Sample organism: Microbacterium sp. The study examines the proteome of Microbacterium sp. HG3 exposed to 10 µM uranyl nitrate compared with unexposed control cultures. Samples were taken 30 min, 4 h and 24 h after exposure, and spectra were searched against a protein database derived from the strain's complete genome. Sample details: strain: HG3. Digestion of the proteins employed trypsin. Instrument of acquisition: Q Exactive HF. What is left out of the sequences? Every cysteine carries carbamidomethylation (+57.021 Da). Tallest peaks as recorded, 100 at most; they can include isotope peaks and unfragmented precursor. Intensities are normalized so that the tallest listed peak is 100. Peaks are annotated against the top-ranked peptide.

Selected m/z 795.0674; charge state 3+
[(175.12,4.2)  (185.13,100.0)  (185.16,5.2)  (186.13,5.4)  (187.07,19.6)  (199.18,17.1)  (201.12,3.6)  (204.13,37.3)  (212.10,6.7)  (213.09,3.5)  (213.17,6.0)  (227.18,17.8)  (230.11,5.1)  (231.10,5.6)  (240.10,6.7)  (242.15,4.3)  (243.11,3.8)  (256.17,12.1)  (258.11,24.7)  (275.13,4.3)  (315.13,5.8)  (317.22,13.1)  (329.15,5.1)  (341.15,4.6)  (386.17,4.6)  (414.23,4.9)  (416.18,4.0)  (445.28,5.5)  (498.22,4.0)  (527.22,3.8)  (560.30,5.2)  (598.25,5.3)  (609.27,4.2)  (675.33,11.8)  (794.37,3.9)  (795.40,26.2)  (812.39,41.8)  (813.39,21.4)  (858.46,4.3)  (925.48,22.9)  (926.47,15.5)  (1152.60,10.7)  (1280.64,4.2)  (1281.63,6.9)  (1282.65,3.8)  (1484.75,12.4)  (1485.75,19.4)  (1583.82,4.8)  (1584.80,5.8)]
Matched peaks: [(185.13, "b(2)"), (187.07, "int(GE)"), (199.18, "int(LI-CO)"), (204.13, "y(2)"), (212.10, "int(QT-H2O)"), (213.09, "int(TE-H2O)"), (227.18, "int(LI)"), (230.11, "int(QT)"), (231.10, "int(TE)"), (240.10, "int(EQ-H2O)"), (242.15, "int(QI)"), (243.11, "int(QN)"), (256.17, "b(3)"), (258.11, "int(EQ)"), (315.13, "int(GEQ)"), (317.22, "y(3)"), (386.17, "int(AGEQ)"), (416.18, "int(GEQT)"), (445.28, "y(4)"), (560.30, "y(5)"), (675.33, "y(6)"), (812.39, "y(7)"), (813.39, "y(7) iso1"), (925.48, "y(8)"), (926.47, "y(8) iso1"), (1152.60, "y(10)"), (1280.64, "y(11)"), (1484.75, "y(13)"), (1485.75, "y(13) iso1"), (1583.82, "y(14)")]
Hits: {"ALAGEQTEVGFQNLIHDDQIGK": "firm, 99%"}
PTMs: none; Calculated mass: 2382.1816 Da; Precursor mass error: -0.5 ppm; Intensity explained: 81%; Bond coverage: 13 of 21; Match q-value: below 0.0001; Protein: Aspartate kinase (NMQ05_13965, A0ACD4B3Z8); Order not fixed by the main ion series: A1-L2, G4-E8, G10-F11, N13-L14, G21-K22